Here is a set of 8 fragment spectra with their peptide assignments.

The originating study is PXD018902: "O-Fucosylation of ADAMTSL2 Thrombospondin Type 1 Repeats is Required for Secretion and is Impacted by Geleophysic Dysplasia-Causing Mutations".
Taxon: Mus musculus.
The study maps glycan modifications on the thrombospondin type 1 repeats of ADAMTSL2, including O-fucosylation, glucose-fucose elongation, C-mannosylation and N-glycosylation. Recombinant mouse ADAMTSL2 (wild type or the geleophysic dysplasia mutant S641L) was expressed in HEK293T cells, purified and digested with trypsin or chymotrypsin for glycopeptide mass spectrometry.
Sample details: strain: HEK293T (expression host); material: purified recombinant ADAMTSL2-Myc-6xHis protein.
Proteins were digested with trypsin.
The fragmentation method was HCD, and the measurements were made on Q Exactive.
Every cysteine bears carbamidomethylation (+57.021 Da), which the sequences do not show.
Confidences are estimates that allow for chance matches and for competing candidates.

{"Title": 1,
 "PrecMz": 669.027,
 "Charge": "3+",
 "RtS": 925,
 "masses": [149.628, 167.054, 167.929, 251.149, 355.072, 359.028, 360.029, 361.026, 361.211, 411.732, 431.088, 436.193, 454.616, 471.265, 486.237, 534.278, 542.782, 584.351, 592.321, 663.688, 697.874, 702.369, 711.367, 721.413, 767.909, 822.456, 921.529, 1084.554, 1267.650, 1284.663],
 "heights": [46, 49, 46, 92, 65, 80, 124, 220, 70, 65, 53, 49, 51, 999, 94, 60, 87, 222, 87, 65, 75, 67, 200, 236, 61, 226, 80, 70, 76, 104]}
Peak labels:
- 471.265: y5
- 584.351: y6 +I
- 721.413: y7 +H
- 361.211: y7²⁺
- 822.456: y8 +T
- 411.732: y8²⁺
- 921.529: y9 +V
- 486.237: b9²⁺
- 1084.554: b10 +L
- 542.782: b10²⁺
- 592.321: b11²⁺ +V
- 1284.663: b12 +T
- 711.367: b13²⁺ +H
- 767.909: b14²⁺ +I
- 1267.650: b12-NH3
- 702.369: b13-H2O²⁺
- 251.149: int(HL)
Likeliest peptide: KGNNHLGYSLVTHIPAGAR, probability 90%
Theoretical neutral mass: 2004.0653 Da; Intensity explained: 74%; Bond coverage: 6 of 18; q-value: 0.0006; Taxon: Mus musculus; Neutral mass: 2004.059 Da; Stretches of unproven order: K1-S9, P15-R19

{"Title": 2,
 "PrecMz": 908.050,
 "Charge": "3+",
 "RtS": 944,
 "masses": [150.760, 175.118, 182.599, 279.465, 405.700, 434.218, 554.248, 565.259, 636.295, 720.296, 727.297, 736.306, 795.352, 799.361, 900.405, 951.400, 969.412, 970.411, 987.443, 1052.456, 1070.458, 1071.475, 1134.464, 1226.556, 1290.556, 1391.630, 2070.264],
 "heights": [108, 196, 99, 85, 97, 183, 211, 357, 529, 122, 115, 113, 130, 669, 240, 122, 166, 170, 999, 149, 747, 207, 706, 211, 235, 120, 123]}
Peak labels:
- 175.118: y1 +R
- 434.218: y3 +CV
- 565.259: y4 +M
- 636.295: y5 +A
- 799.361: y6 +Y
- 900.405: y7 +T
- 987.443: y8 +S
- 1134.464: y9 +M[Oxidation]
- 1290.556: y11 +GV
- 1391.630: y12 +T
- 554.248: b5
- 969.412: b9
- 1070.458: b10 +T
- 970.411: y8-NH3
- 951.400: b9-H2O
- 1052.456: b10-H2O
- 736.306: b14-H2O²⁺
Likeliest peptide: LSSHEPCSATCTTGVM[Oxidation]STYAMCVR, probability 99%
Theoretical neutral mass: 2721.1325 Da; Intensity explained: 82%; Bond coverage: 13 of 23; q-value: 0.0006; Taxon: Mus musculus; Neutral mass: 2721.128 Da; Stretches of unproven order: L1-E5, P6-A9, C11-T12, G14-V15, C22-V23

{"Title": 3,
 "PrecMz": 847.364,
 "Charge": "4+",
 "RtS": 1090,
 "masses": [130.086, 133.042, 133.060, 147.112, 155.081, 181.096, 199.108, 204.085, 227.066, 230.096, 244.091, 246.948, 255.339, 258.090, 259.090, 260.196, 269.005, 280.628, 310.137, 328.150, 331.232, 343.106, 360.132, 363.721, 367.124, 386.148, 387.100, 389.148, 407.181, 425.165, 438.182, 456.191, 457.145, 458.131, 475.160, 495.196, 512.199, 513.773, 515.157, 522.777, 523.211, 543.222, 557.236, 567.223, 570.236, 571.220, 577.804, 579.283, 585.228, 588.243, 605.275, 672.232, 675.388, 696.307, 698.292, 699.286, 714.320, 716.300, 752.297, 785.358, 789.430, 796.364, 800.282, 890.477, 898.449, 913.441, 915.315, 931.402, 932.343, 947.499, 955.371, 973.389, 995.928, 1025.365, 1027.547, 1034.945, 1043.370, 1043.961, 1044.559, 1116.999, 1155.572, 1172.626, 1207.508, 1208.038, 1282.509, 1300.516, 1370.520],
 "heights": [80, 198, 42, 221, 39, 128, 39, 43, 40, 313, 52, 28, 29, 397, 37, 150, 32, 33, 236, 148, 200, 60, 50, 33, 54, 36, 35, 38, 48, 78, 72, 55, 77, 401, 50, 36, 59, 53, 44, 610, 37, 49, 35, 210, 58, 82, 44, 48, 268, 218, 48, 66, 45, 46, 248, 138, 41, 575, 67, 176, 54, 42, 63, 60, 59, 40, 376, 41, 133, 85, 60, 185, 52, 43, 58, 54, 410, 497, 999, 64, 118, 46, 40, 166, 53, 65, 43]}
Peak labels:
- 147.112: y1 +K
- 260.196: y2 +I
- 331.232: y3 +A
- 675.388: y6 +CAL
- 789.430: y7 +N
- 890.477: y8 +T
- 947.499: y9 +G
- 1044.559: y10 +P
- 522.777: y10²⁺
- 1172.626: y11 +Q
- 1043.961: y19²⁺
- 360.132: b3 +QAC
- 475.160: b4 +D
- 588.243: b5 +L
- 716.300: b6 +Q
- 973.389: b8 +PC
- 1300.516: b11 +PTE
- 130.086: y1-NH3
- 513.773: y10-H2O²⁺
- 1155.572: y11-NH3
- 577.804: y11-H2O²⁺
- 1034.945: y19-H2O²⁺
- 343.106: b3-NH3
- 457.145: b4-H2O
- 458.131: b4-NH3
- 570.236: b5-H2O
- 571.220: b5-NH3
- 698.292: b6-H2O
- 699.286: b6-NH3
- 955.371: b8-H2O
- 1282.509: b11-H2O
- 155.081: int(PG)
- 181.096: int(PT-H2O)
- 199.108: int(PT)
- 230.096: int(PC-CO)
- 244.091: int(QD)
- 258.090: int(PC)
- 310.137: int(PPD)
- 328.150: int(PTE)
- 386.148: int(QPC)
- 389.148: int(CDL)
- 425.165: int(PPDD)
- 456.191: int(PCPT)
- 512.199: int(PPDDS)
- 672.232: int(PPDDSC)
- 133.042: C(cam) immonium
Likeliest peptide: QACDLQPCPTEPPDDSCQDQPGTNCALAIK, probability 99%
Theoretical neutral mass: 3385.4319 Da; Intensity explained: 70%; Bond coverage: 15 of 29; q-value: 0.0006; Taxon: Mus musculus; Neutral mass: 3385.427 Da; Stretches of unproven order: Q1-C3, P7-C8, P9-E11, P12-D19, C25-L27

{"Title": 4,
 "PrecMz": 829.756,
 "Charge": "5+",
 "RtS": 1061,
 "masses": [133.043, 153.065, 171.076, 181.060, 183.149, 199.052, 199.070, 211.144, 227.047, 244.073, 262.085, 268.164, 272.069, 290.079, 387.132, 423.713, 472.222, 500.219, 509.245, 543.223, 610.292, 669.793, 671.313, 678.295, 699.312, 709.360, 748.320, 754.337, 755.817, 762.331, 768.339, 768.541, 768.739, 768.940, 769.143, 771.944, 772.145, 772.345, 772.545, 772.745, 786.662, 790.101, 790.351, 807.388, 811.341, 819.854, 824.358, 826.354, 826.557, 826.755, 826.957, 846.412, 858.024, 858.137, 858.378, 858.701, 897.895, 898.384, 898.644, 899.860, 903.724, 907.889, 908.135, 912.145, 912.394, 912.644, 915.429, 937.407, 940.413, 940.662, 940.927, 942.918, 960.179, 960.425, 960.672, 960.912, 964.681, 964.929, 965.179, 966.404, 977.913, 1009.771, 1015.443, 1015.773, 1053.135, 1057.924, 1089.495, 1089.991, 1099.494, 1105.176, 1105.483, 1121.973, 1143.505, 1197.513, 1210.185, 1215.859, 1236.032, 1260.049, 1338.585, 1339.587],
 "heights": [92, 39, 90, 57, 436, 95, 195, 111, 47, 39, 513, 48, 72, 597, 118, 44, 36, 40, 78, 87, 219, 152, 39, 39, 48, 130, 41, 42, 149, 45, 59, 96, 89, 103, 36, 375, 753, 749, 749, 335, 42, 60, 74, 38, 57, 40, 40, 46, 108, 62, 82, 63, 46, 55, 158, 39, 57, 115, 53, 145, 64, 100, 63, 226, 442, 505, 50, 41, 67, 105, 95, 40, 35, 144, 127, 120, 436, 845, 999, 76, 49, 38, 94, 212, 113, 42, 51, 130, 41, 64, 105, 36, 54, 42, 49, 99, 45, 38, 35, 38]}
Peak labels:
- 509.245: y4
- 610.292: y5 +T
- 709.360: y6 +V
- 846.412: y7 +H
- 423.713: y7²⁺
- 1338.585: y12
- 669.793: y12²⁺
- 755.817: y14²⁺ +GD
- 819.854: y15²⁺ +Q
- 899.860: y16²⁺ +C
- 977.913: y18²⁺ +GV
- 1057.924: y19²⁺ +C
- 1121.973: y20²⁺ +K
- 748.320: y20³⁺
- 786.662: y21³⁺ +D
- 1236.032: y22²⁺ +L
- 824.358: y22³⁺
- 858.024: y23³⁺ +T
- 903.724: y24³⁺ +H
- 937.407: y25³⁺ +T
- 966.404: y26³⁺ +S
- 1015.443: y27³⁺ +F
- 1053.135: y28³⁺ +L
- 1105.176: y30³⁺ +GV
- 1143.505: y31³⁺ +D
- 1215.859: y33³⁺ +GC
- 771.944: y35⁵⁺ +PI
- 290.079: b2 +CE
- 387.132: b3 +P
- 500.219: b4 +I
- 1089.495: y9-H2O
- 811.341: y15-NH3²⁺
- 940.413: y17-H2O²⁺
- 272.069: b2-H2O
- 942.918: b17-H2O²⁺
- 133.043: a1
- 262.085: a2
- 472.222: a4
- 826.354: precursor-NH3⁵⁺
- 268.164: int(PIG)
- 543.223: int(PIGCD)
- 772.145: y35⁵⁺ M+1
- 772.345: y35⁵⁺ M+2
- 772.545: y35⁵⁺ M+3
- 826.557: precursor-NH3⁵⁺ M+1
- 826.755: precursor-NH3⁵⁺ M+2
- 826.957: precursor-NH3⁵⁺ M+3
- 1015.773: y27³⁺ M+1
- 1339.587: y12 M+1
Likeliest peptide: CEPIGCDGVLFSTHTLDKCGVCQGDGSSCTHVTGNYR, probability 99%
Theoretical neutral mass: 4143.7602 Da; Intensity explained: 49%; Bond coverage: 24 of 36; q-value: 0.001; Taxon: Mus musculus; Neutral mass: 4143.744 Da; Stretches of unproven order: C1-E2, G5-C6, G8-V9, G20-V21, G24-D25, G26-T30, G34-R37

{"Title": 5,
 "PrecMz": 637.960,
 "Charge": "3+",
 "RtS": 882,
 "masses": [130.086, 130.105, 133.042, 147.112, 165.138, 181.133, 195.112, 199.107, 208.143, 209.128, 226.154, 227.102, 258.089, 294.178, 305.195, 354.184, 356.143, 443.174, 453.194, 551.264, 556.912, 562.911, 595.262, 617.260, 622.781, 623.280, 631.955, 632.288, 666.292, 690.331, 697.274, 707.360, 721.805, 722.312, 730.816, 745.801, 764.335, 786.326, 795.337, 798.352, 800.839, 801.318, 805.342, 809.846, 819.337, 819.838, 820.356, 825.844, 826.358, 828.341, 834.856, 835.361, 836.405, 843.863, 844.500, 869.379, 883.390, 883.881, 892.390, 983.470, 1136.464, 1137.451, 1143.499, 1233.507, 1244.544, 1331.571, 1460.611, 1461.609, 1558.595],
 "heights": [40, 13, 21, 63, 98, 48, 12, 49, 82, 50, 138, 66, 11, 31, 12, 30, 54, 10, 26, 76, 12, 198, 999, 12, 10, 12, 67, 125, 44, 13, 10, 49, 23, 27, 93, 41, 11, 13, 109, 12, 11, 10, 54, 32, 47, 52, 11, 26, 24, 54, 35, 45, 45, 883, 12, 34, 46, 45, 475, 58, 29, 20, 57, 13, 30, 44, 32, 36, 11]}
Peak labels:
- 147.112: y1 +K
- 294.178: y2 +F
- 551.264: y4 +PC
- 707.360: y5 +R
- 354.184: y5²⁺
- 836.405: y6 +E
- 983.470: y7 +F
- 1143.499: y8 +C
- 1244.544: y9 +T
- 622.781: y9²⁺
- 1331.571: y10 +S
- 666.292: y10²⁺
- 1460.611: y11 +E
- 730.816: y11²⁺
- 795.337: y12²⁺ +E
- 843.863: y13²⁺ +P
- 562.911: y13³⁺
- 892.390: y14²⁺ +P
- 595.262: y14³⁺
- 226.154: b2 +KP
- 809.846: b13²⁺
- 883.390: b14²⁺ +F
- 130.086: y1-NH3
- 690.331: y5-NH3
- 721.805: y11-H2O²⁺
- 722.312: y11-NH3²⁺
- 786.326: y12-H2O²⁺
- 834.856: y13-H2O²⁺
- 835.361: y13-NH3²⁺
- 883.881: y14-NH3²⁺
- 208.143: b2-H2O
- 209.128: b2-NH3
- 305.195: b3-H2O
- 800.839: b13-H2O²⁺
- 631.955: precursor-H2O³⁺
- 632.288: precursor-NH3³⁺
- 195.112: int(PP)
- 199.107: int(PE-CO)
- 227.102: int(PE)
- 258.089: int(PC)
- 356.143: int(PEE)
- 443.174: int(PEES)
- 453.194: int(PPEE)
- 133.042: C(cam) immonium
- 623.280: y9²⁺ M+1
- 1461.609: y11 M+1
Likeliest peptide: KPPEESTCFERPCFK, probability 99%
Theoretical neutral mass: 1910.8655 Da; Intensity explained: 87%; Bond coverage: 13 of 14; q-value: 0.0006; Taxon: Mus musculus; Neutral mass: 1910.858 Da; Stretches of unproven order: P12-C13

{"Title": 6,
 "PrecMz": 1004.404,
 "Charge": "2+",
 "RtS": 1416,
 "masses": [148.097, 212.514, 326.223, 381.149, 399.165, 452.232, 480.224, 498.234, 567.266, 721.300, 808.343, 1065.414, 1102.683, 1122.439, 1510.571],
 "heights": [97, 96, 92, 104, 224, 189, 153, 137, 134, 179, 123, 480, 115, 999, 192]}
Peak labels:
- 721.300: y7
- 808.343: y8 +S
- 1065.414: y10 +PC
- 1122.439: y11 +G
- 1510.571: y14 +SDW
- 399.165: b3 +[Gln->pyro-Glu]-QWT
- 498.234: b4 +V
- 381.149: b3-H2O
- 480.224: b4-H2O
Likeliest peptide: [Gln->pyro-Glu]-QWTVSDWGPCSGSCGQGR, probability 90%
Theoretical neutral mass: 2006.7999 Da; Intensity explained: 78%; Bond coverage: 6 of 17; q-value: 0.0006; Taxon: Mus musculus; Neutral mass: 2006.793 Da; Stretches of unproven order: Q1-T3, S5-W7, P9-C10, G12-R18

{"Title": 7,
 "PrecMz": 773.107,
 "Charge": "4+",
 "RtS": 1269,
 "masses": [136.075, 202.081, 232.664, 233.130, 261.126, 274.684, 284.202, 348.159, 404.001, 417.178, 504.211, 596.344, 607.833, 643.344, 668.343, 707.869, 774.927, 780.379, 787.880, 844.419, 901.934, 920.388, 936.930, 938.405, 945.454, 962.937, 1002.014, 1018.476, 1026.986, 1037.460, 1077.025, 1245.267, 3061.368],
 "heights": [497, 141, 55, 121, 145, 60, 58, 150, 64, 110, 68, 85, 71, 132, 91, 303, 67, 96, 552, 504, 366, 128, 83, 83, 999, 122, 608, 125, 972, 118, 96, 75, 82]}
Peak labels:
- 607.833: y10²⁺
- 643.344: y11²⁺ +A
- 707.869: y12²⁺ +E
- 787.880: y13²⁺ +C
- 844.419: y14²⁺ +L
- 901.934: y15²⁺ +D
- 945.454: y16²⁺ +S
- 1026.986: y17²⁺ +Y
- 261.126: b2 +M[Oxidation]L
- 348.159: b3 +S
- 938.405: b9
- 1037.460: b10 +V
- 936.930: y16-NH3²⁺
- 1018.476: y17-NH3²⁺
- 920.388: b9-H2O
- 233.130: a2
- 417.178: int(PGFD)
- 504.211: int(PGFDS)
- 136.075: Y immonium
Likeliest peptide: M[Oxidation]LSPGFDSSVYSDLCEATEAVRPEERK, probability 90%
Theoretical neutral mass: 3088.4118 Da; Intensity explained: 76%; Bond coverage: 11 of 26; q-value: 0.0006; Taxon: Mus musculus; Neutral mass: 3088.399 Da; Stretches of unproven order: M1-L2, P4-S9, T18-K27

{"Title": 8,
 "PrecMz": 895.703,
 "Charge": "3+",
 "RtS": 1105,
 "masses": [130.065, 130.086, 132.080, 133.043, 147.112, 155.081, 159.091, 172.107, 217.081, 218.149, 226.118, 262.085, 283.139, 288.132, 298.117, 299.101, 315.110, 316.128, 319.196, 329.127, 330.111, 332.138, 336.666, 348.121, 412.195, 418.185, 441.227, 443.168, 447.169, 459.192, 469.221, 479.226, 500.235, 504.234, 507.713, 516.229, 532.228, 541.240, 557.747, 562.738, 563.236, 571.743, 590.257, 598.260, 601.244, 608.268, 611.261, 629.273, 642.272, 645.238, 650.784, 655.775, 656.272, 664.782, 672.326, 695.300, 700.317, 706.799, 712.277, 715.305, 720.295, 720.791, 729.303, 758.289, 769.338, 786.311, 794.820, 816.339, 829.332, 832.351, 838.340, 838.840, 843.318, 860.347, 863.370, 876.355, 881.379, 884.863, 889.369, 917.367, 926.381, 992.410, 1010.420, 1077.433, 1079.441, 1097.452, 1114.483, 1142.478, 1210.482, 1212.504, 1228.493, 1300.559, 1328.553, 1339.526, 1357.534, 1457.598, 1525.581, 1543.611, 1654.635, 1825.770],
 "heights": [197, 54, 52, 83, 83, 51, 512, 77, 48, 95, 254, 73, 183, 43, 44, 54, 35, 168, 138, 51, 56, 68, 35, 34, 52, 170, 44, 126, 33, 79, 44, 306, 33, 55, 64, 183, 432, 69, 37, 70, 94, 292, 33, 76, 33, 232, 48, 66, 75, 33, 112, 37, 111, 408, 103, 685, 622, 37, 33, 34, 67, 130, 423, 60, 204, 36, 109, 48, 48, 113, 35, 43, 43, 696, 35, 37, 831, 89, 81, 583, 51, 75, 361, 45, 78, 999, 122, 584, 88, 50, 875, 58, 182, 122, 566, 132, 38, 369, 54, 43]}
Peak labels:
- 147.112: y1 +K
- 218.149: y2 +A
- 319.196: y3 +T
- 479.226: y4 +C
- 608.268: y5 +E
- 695.300: y6 +S
- 881.379: y7 +W
- 1010.420: y8 +E
- 1097.452: y9 +S
- 1228.493: y10 +M
- 1357.534: y11 +E
- 1543.611: y12 +W
- 884.863: y14²⁺ +PQ
- 1077.433: y18²⁺
- 1212.504: y20²⁺ +RN
- 262.085: b2 +TC
- 418.185: b3 +R
- 532.228: b4 +N
- 629.273: b5 +P
- 700.317: b6 +A
- 860.347: b7 +C
- 917.367: b8 +G
- 459.192: b8²⁺
- 507.713: b9²⁺ +P
- 1142.478: b10 +Q
- 571.743: b10²⁺
- 1328.553: b11 +W
- 664.782: b11²⁺
- 1457.598: b12 +E
- 729.303: b12²⁺
- 794.820: b13²⁺ +M
- 838.340: b14²⁺ +S
- 130.086: y1-NH3
- 590.257: y5-H2O
- 863.370: y7-H2O
- 992.410: y8-H2O
- 1079.441: y9-H2O
- 1210.482: y10-H2O
- 1339.526: y11-H2O
- 1654.635: y13-NH3
- 876.355: y14-NH3²⁺
- 843.318: b7-NH3
- 562.738: b10-H2O²⁺
- 655.775: b11-H2O²⁺
- 656.272: b11-NH3²⁺
- 720.295: b12-H2O²⁺
- 720.791: b12-NH3²⁺
- 786.311: b13-NH3²⁺
- 829.332: b14-H2O²⁺
- 504.234: a4
- 672.326: a6
- 832.351: a7
- 889.369: a8
- 1114.483: a10
- 1300.559: a11
- 155.081: int(GP)
- 217.081: int(SE)
- 226.118: int(PQ)
- 283.139: int(NPA)
- 288.132: int(WE-CO)
- 298.117: int(WE-H2O)
- 315.110: int(CGP)
- 316.128: int(WE)
- 329.127: int(PAC)
- 330.111: int(EMS-H2O)
- 348.121: int(EMS)
- 412.195: int(PQW)
- 443.168: int(NPAC)
- 447.169: int(WEM)
- 469.221: int(GPQW)
- 541.240: int(PQWE)
- 611.261: int(PACGPQ)
- 133.043: C(cam) immonium
- 159.091: W immonium
- 563.236: b10-H2O²⁺ M+1
- 838.840: b14²⁺ M+1
Likeliest peptide: TCRNPACGPQWEMSEWSECTAK, probability 99%
Theoretical neutral mass: 2684.0876 Da; Intensity explained: 90%; Bond coverage: 20 of 21; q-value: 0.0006; Taxon: Mus musculus; Neutral mass: 2684.087 Da; Stretches of unproven order: T1-C2